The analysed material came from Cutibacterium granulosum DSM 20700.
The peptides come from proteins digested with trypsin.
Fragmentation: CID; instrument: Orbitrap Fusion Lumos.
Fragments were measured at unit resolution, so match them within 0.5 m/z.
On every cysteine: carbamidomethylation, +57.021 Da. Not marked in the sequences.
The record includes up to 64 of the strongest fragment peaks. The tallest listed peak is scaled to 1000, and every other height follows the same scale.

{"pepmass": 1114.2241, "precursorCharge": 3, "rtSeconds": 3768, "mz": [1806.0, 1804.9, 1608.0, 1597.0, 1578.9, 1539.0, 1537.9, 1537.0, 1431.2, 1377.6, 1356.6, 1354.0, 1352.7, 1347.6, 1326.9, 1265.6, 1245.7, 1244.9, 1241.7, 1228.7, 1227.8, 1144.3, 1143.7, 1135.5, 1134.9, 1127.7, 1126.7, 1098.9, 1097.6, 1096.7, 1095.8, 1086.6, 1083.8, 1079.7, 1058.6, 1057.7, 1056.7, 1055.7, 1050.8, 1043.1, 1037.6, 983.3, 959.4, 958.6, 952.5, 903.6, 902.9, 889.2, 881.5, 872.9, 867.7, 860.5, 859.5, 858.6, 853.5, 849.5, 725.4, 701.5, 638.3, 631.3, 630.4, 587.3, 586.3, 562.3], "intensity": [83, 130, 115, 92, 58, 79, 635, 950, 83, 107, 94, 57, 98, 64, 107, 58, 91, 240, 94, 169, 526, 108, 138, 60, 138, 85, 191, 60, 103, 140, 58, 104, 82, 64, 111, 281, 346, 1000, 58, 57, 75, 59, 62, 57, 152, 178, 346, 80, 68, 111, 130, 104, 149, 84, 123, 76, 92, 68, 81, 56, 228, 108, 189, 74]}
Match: FEDDMSKPVSEVMTHAPLVTAPVGTAPSDALK
Confidence: 90%
Elemental formula: C146H234N36O49S2 | Calculated mass: 3339.6367 Da | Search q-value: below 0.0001 | Organism: Cutibacterium granulosum | Measured neutral mass: 3339.650 Da | Residues the ladder does not order: F1-M5, P8-E11, V12-H15, P17-L18, G24-T25, P27-K32
Peak labels: y11 at 1055.7, y16 at 1537.0, y16 isotope at 1537.9, y13 at 1227.8, b16++ at 902.9, y11 isotope at 1056.7, y25++ at 1244.9, y6 at 630.4, y12 at 1126.7, y13 isotope at 1228.7, y9 at 859.5, b21-H2O++ at 1134.9, b21++ at 1143.7, b16 at 1804.9, b15++ at 867.7, b7 at 853.5, y17 at 1608.0, y14 at 1326.9, y9 isotope at 860.5, b26++ at 1356.6, b23++ at 1241.7, b6 at 725.4, y12 isotope at 1127.7, b16 isotope at 1806.0, b5 at 638.3, y11-H2O at 1037.6, y7 at 701.5, b11 at 1265.6, b14-H2O at 1578.9, y10 at 958.6, y6 isotope at 631.3